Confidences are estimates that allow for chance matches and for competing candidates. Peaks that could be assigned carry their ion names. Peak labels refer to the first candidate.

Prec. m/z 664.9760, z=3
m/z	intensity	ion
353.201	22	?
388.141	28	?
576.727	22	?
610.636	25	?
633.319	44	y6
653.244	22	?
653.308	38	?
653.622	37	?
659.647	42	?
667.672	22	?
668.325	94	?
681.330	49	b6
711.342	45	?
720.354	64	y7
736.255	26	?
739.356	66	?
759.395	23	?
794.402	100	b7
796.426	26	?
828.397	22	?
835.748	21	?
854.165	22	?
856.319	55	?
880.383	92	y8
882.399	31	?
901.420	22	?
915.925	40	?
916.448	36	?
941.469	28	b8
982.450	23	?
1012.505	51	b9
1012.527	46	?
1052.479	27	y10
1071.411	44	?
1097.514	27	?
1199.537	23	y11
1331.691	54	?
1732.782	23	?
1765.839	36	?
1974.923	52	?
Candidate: VSDEHLLFATC(cam)SNDGTVK - 0.90
Modified residues: carbamidomethylation on C11
Formula: C84H133N23O31S
Calculated mass: 1991.9259 Da
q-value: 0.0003
Protein: Phosphoinositide 3-kinase regulatory subunit 4 (Pik3r4, Q8VD65)
Position in protein: 1001-1018
Residues whose order the peaks leave open: V1-L6, N13-K18

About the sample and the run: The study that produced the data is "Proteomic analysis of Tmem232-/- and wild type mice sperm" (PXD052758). Taxonomy: Mus musculus. Sample conditions: material: sperm from caudal epididymis; time: 8 weeks old; multiplexed genotypes: Tmem232 knockout and wild type. Enzyme: trypsin. Spectra from timsTOF Pro. Peaks come from MaxQuant's processed lists, in which most multiply charged fragments are given as 1+.